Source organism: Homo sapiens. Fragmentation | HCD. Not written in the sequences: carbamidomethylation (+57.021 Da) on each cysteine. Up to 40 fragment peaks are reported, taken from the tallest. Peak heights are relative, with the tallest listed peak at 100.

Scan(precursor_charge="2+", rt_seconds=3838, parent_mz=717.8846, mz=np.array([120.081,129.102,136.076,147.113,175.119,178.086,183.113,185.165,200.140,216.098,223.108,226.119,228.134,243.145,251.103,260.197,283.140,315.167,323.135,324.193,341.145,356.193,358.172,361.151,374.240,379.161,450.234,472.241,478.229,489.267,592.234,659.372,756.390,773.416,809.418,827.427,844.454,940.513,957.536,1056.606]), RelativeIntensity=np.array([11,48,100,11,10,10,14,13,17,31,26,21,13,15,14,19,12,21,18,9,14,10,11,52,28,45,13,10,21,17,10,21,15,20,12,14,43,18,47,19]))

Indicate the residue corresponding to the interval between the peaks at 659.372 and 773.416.
A difference of 114.044 is observed; it matches asparagine (N), residue mass 114.043.

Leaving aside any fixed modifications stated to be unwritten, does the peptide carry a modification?
No.

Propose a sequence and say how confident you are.
  YSQVLANGLDNKL, confident

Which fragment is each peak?
260.197 is y_2 +KL, 374.240 is y_3 +N, 489.267 is y_4 +D, 659.372 is y_6 +GL, 773.416 is y_7 +N, 844.454 is y_8 +A, 957.536 is y_9 +L, 1056.606 is y_10 +V, 251.103 is b_2 +YS, 379.161 is b_3 +Q, 478.229 is b_4 +V, 472.241 is y_4-NH3, 756.390 is y_7-NH3, 827.427 is y_8-NH3, 940.513 is y_9-NH3, 361.151 is b_3-H2O, 223.108 is a_2, 450.234 is a_4, 200.140 is QV-CO internal, 216.098 is SQ internal, 228.134 is QV internal, 243.145 is NK internal, 315.167 is SQV internal, 356.193 is LANG internal, 358.172 is DNK internal, 136.076 is Imm-Y